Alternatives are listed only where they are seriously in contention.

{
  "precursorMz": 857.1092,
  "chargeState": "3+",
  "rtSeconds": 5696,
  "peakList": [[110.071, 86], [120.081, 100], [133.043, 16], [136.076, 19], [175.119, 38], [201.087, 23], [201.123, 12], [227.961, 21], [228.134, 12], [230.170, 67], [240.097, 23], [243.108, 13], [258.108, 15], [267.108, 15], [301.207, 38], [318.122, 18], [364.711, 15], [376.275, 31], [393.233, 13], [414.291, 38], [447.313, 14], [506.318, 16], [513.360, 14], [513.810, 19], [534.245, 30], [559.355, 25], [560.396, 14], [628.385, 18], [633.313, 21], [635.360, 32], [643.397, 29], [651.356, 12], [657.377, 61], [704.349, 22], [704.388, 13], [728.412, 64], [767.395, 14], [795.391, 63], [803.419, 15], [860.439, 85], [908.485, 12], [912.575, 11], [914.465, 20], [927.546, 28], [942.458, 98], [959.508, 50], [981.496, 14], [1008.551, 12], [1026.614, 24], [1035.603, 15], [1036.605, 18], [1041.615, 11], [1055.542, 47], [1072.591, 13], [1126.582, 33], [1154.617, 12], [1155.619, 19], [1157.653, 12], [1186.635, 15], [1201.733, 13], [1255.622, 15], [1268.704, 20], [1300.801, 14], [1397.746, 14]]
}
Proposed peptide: (tmt)-YIEC(cam)FIAEQNLVGVAVGAAC(cam)R (almost certain)
Theoretical neutral mass: 2568.3032 Da | Precursor error: +1.0 ppm | Matched intensity: 55% | Cleavages seen: 17 of 20 | Taxon: Drosophila melanogaster | Residues the ladder does not order: G17-C20
Identified fragments:
mz,ion
175.119,y1
534.245,y5
633.313,y6
704.349,y7
803.419,y8
860.439,y9
959.508,y10
1072.591,y11
1186.635,y12
393.233,b1
506.318,b2
635.360,b3
795.391,b4
942.458,b5
1055.542,b6
1126.582,b7
1255.622,b8
318.122,y2-NH3
767.395,a4
914.465,a5
201.087,internal AE
228.134,internal NL
240.097,internal EQ-H2O
243.108,internal QN
258.108,internal EQ
120.081,immonium F
133.043,immonium C(cam)
136.076,immonium Y
230.170,whole tag

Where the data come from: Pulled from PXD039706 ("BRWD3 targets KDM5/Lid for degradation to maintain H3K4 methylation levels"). Derived from Drosophila melanogaster. Conditions of this sample: material: embryos; time: 18-24 h after egg laying; extract: anti-HA immunoprecipitation; mixed conditions: BRWD3-HA IP and Oregon-R control IP, 3 replicates each. The proteins underwent trypsin digestion. Mass spectrometer: Orbitrap Fusion. Fragmentation method: HCD.